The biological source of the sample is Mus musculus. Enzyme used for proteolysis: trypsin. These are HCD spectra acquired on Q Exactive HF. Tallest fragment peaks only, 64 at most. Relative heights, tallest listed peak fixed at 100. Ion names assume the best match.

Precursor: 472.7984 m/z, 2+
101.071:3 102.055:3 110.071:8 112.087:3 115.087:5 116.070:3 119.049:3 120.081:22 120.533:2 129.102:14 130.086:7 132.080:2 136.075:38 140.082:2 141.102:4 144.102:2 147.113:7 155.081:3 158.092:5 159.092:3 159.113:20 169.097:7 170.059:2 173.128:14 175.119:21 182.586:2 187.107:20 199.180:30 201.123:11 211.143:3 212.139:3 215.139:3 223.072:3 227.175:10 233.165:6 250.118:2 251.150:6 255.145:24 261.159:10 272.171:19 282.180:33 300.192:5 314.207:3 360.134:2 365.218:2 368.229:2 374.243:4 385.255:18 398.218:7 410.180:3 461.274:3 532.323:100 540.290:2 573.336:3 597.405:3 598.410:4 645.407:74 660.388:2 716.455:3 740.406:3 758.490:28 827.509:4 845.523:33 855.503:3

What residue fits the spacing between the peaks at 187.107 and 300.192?
Measured gap 113.085 versus residue mass 113.084: a match to leucine or isoleucine (L/I).

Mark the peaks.
175.12: y1
272.17: y2
385.26: y3
532.32: y4
645.41: y5
758.49: y6
845.52: y7
187.11: b2
300.19: b3
158.09: y1-17
255.15: y2-17
368.23: y3-17
827.51: y7-18
169.10: b2-18
282.18: b3-18
159.11: a2
173.13: int SI-28
199.18: int II-28
201.12: int SI
211.14: int LP
227.18: int II
233.17: int IF-28
261.16: int IF
314.21: int SII
374.24: int IIF
461.27: int SIIF
112.09: Imm-R-17
120.08: Imm-F

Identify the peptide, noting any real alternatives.
#1 VSIIFLPR | 99%

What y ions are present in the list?
y1, y2, y3, y4, y5, y6 and y7.

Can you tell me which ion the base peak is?
Ion: y4. m/z: 532.323. Corresponds to the last 4 residues (FLPR), charge 1+.

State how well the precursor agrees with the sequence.
Since the calculated m/z is 472.8000, the error works out to -3.4 ppm.